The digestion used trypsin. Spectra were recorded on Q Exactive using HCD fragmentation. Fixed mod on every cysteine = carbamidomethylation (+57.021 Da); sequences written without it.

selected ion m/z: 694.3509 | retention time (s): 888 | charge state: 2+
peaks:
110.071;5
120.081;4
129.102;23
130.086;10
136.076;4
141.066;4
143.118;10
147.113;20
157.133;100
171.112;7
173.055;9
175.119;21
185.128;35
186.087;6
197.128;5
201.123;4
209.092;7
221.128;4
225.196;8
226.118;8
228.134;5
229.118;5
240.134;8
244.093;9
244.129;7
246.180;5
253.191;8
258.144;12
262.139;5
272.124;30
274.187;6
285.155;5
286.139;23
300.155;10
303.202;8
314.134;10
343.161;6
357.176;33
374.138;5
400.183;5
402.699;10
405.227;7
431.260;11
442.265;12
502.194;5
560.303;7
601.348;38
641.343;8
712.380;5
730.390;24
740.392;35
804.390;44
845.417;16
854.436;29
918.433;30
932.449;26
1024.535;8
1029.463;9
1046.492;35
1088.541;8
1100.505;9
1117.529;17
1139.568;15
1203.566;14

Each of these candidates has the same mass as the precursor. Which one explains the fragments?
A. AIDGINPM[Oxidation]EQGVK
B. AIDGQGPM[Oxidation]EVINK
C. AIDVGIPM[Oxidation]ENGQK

Selected: A, AIDGINPM[Oxidation]EQGVK. Matched b and y fragment ions: 13 for A, 6 for B and 6 for C.

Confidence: 99%
Fragment matches: [(129.102, "y1-H2O"), (130.086, "y1-NH3"), (147.113, "y1"), (157.133, "a2"), (185.128, "b2"), (246.180, "y2"), (285.155, "int GIN"), (286.139, "int IDG"), (300.155, "b3"), (303.202, "y3"), (357.176, "b4"), (374.138, "int PM[Oxidation]E"), (400.183, "int DGIN"), (402.699, "y7²⁺"), (431.260, "y4"), (502.194, "int PM[Oxidation]EQ"), (560.303, "y5"), (740.392, "y7-CH4SO"), (804.390, "y7"), (854.436, "y8-CH4SO"), (918.433, "y8"), (1024.535, "y10-CH4SO"), (1088.541, "y10"), (1139.568, "y11-CH4SO"), (1203.566, "y11")]
Probable second peptide in the scan: GDVANSDEPVMVR, charge 2, m/z 694.82; its peaks: b2 173.055, y1 175.119, b3 272.124, y2 274.187, b4 343.161, y3 405.227, y5 601.348, y6 730.390, y7 845.417, y8 932.449, y9 1046.492, y10 1117.529